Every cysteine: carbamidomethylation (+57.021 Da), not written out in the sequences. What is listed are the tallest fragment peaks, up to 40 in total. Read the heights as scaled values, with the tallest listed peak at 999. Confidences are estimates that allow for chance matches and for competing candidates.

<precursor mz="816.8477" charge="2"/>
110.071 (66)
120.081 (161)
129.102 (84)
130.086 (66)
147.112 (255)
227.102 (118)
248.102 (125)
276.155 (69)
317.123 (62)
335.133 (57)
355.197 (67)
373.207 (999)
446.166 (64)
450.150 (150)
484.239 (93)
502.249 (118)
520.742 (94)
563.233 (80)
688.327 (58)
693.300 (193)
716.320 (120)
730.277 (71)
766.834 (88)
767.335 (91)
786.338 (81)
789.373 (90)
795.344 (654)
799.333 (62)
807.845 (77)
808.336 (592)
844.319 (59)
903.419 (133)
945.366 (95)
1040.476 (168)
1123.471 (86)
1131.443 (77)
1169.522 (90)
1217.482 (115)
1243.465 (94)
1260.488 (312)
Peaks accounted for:
| m/z | ion |
|---|---|
| 147.112 | y1 |
| 276.155 | y2 |
| 373.207 | y3 |
| 502.249 | y4 |
| 688.327 | y5 |
| 789.373 | y6 |
| 903.419 | y7 |
| 1040.476 | y8 |
| 520.742 | y8(2+) |
| 1169.522 | y9 |
| 693.300 | y11(2+) |
| 766.834 | y12(2+) |
| 248.102 | b2 |
| 335.133 | b3 |
| 730.277 | b6 |
| 844.319 | b7 |
| 945.366 | b8 |
| 1131.443 | b9 |
| 1260.488 | b10 |
| 129.102 | y1-H2O |
| 130.086 | y1-NH3 |
| 355.197 | y3-H2O |
| 484.239 | y4-H2O |
| 317.123 | b3-H2O |
| 446.166 | b4-H2O |
| 1243.465 | b10-NH3 |
| 807.845 | precursor-H2O(2+) |
| 808.336 | precursor-NH3(2+) |
| 227.102 | int EP |
| 110.071 | H immonium |
| 120.081 | F immonium |
| 767.335 | y12(2+) isotope |
Best match: (+43.01)-GFSEEHNTWEPEK, very strong
Formula: C71H97N19O26
Theoretical neutral mass: 1631.6852 Da
Mass error: -2.7 ppm
Intensity explained: 78%
Protein match: Chromobox protein homolog 5 (CBX5, P45973)

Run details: Sample: Homo sapiens. Protease for the digest: trypsin. Spectra were acquired by HCD fragmentation.